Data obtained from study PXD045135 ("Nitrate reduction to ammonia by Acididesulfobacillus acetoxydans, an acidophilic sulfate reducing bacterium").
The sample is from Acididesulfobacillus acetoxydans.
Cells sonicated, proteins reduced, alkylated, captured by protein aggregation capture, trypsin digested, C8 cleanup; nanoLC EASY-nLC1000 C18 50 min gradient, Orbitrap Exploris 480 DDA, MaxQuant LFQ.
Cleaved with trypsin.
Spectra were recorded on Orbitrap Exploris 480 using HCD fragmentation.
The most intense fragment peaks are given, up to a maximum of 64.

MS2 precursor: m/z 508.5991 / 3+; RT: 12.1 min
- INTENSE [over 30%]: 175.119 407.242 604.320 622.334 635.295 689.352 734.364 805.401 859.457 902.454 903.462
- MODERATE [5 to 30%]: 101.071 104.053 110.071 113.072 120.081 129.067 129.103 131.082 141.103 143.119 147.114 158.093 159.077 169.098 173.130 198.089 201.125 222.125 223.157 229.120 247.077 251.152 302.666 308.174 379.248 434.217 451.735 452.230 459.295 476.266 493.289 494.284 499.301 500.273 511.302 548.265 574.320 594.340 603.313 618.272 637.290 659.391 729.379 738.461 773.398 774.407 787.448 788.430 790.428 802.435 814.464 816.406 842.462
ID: HLGVSQPAVSNQMR
Chance of being right: 99%
PTMs: none; Monoisotopic mass: 1522.7674 Da; Mass error: +5.3 ppm; Explained intensity: 57%; Bond coverage: 10 of 13; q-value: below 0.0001; Organism: Acididesulfobacillus acetoxydans; Measured neutral mass: 1522.775 Da
Explained peaks:
635.295: y5
622.334: b6
734.364: y6
175.119: y1
903.462: y8 13C
902.454: y8
407.242: b4
604.320: b6-H2O
805.401: y7
110.071: H immonium
476.266: b5-H2O
251.152: b2
169.098: int PA
101.071: Q immonium
141.103: int PA-CO
548.265: y4
790.428: b8
302.666: b6-H2O++
451.735: y8++
104.053: M immonium
223.157: a2
308.174: b3
773.398: b8-NH3
379.248: a4
434.217: y3
158.093: y1-NH3
618.272: y5-NH3
594.340: a6